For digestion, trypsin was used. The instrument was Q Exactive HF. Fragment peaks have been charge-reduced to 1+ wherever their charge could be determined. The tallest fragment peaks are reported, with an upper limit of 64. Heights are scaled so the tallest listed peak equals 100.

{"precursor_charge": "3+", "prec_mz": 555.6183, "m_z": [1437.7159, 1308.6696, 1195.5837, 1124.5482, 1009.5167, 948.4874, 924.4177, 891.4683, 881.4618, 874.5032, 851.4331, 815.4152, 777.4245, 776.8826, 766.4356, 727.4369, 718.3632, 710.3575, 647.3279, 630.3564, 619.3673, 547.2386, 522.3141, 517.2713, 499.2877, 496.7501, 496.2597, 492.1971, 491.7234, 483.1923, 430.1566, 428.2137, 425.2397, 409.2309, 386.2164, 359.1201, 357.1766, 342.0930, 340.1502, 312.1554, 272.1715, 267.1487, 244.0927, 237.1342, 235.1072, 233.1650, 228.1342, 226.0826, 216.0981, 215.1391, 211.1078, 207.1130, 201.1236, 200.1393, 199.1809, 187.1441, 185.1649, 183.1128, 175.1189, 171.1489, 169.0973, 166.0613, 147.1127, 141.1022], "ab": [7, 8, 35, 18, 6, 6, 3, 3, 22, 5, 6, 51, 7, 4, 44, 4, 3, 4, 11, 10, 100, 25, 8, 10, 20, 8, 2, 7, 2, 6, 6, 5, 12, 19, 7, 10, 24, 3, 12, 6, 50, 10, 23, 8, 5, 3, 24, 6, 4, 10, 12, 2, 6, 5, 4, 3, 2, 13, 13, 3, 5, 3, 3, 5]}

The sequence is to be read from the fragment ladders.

From precursor m/z 555.6183 and charge 3+, the neutral mass comes to 1663.833 Da.

From a start of water plus a proton (19.018), the y ions read from the C-terminal end:
y1 175.1189: +156.1011 = R
y2 272.1715: +97.0526 = P
y3 409.2309: +137.0594 = H
y4 522.3141: +113.0832 = L/I
y5 619.3673: +97.0532 = P
y6 766.4356: +147.0683 = F
y7 881.4618: +115.0262 = D
y8 1009.5167: +128.0549 = Q
y9 1124.5482: +115.0315 = D
y10 1195.5837: +71.0355 = A
y11 1308.6696: +113.0859 = L/I
y12 1437.7159: +129.0463 = E
From the last y ion to the whole peptide (MH+): 227.12 = a gap that may be A + R, or L/I + N, or Q + V (this step gives no order)

Start at 1.007 (a proton) and follow the b series from the N-terminus:
b2 228.1342: +227.1269 = a gap that may be A + R, or L/I + N, or Q + V (this step gives no order)
b3 357.1766: +129.0424 = E

What the steps support is [227.1269 Da]ELADQDFPLHPR; they leave the rest open. I and L are not distinguished.

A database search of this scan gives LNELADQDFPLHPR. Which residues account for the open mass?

227.1269: LN, 227.127 by calculation
Peptide mass: 1663.832 Da (calculated).

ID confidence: 0.99
Peaks accounted for: y_5 (619.3673) | y_2 (272.1715) | y_6 (766.4356) | y_10 (1195.5837) | b_2 (228.1342) | b_3 (357.1766) | int. NE (244.0927) | y_7 (881.4618) | y_3 (409.2309) | y_9 (1124.5482) | y_1 (175.1189) | b_2-NH3 (211.1078) | b_3-NH3 (340.1502) | int. DQD (359.1201) | y_4 (522.3141) | y_8-NH3++ (496.7501) | y_11 (1308.6696) | y_12 (1437.7159) | int. ADQD (430.1566) | y_8 (1009.5167) | int. NE-H2O (226.0826) | int. NELA (428.2137) | a_2 (200.1393) | y_12-H2O++ (710.3575) | int. NE-CO (216.0981) | y_8-H2O++ (496.2597)